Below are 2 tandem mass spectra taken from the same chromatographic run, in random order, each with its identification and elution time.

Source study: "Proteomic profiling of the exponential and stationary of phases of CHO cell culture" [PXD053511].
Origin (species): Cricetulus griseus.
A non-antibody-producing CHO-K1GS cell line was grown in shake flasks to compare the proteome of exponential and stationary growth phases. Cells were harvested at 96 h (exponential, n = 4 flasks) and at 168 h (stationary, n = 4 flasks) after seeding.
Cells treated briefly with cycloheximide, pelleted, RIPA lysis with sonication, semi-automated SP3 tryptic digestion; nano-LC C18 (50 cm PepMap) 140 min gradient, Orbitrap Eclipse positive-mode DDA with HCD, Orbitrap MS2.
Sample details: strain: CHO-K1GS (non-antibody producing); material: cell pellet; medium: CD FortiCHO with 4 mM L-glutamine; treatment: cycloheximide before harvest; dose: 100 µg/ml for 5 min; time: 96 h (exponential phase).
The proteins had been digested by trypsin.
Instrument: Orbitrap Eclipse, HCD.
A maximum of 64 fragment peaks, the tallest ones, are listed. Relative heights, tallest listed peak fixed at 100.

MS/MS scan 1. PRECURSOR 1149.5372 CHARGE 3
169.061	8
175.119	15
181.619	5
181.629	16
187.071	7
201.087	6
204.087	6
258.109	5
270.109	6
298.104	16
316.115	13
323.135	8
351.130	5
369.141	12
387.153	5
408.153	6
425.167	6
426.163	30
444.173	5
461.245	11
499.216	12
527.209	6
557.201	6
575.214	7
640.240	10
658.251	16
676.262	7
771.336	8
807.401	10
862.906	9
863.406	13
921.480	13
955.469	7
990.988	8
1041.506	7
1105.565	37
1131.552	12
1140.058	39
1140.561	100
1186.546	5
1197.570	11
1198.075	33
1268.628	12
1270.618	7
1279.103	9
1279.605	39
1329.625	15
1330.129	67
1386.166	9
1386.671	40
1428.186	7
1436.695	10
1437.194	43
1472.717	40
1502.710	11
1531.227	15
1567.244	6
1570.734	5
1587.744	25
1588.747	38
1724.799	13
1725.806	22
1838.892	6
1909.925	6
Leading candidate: EGEAGMTLTYDPTTAALHN[Deamidated]GFYPSPYSIATNR
Conf.: confident, 99%
Marked peaks: y1 (175.119), y4 (461.245), y8 (921.480), y10 (1105.565), y11 (1268.628), y13 (1472.717), y14 (1587.744), y15 (1724.799), y15++ (862.906), y21++ (1140.058), y22++ (1197.570), y23++ (1279.103), y24++ (1329.625), y25++ (1386.166), y26++ (1436.695), b2 (187.071), b3 (316.115), b4 (387.153), b5 (444.173), b6 (575.214), b7 (676.262), y7-NH3 (807.401), y21-NH3++ (1131.552), y26-NH3++ (1428.186), b2-H2O (169.061), b3-H2O (298.104), b4-H2O (369.141), b5-H2O (426.163), b6-H2O (557.201), b7-H2O (658.251), b8-H2O (771.336), int(EA) (201.087), int(GEA) (258.109), y15++ isotope (863.406), y21++ isotope (1140.561), y14 isotope (1588.747), y15 isotope (1725.806)
tR = 95.5 min

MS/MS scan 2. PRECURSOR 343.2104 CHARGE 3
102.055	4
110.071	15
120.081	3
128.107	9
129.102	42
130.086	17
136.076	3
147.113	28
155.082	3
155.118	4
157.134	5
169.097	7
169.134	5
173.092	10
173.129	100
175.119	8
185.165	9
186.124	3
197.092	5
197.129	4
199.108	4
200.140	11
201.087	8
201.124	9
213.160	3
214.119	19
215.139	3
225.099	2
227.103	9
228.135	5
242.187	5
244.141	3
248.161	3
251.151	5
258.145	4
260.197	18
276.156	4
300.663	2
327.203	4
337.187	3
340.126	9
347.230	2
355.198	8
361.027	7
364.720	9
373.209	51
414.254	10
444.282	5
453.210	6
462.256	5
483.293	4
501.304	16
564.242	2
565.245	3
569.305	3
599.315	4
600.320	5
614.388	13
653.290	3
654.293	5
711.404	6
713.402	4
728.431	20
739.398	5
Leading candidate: SIVNIKPEK
Conf.: confident, 99%
Marked peaks: y1 (147.113), y2 (276.156), y3 (373.209), y4 (501.304), y5 (614.388), y6 (728.431), y6++ (364.720), y7++ (414.254), b2 (201.124), y1-H2O (129.102), y1-NH3 (130.086), y2-H2O (258.145), y3-H2O (355.198), y4-H2O (483.293), y6-NH3 (711.404), a2 (173.129), int(IV-CO) (185.165), int(VN-CO) (186.124), int(PE-CO) (199.108), int(NI-CO) (200.140), int(IV) (213.160), int(VN) (214.119), int(PE) (227.103), int(NI) (228.135), int(IK) (242.187), int(IVN) (327.203), imm E (102.055)
tR = 27.5 min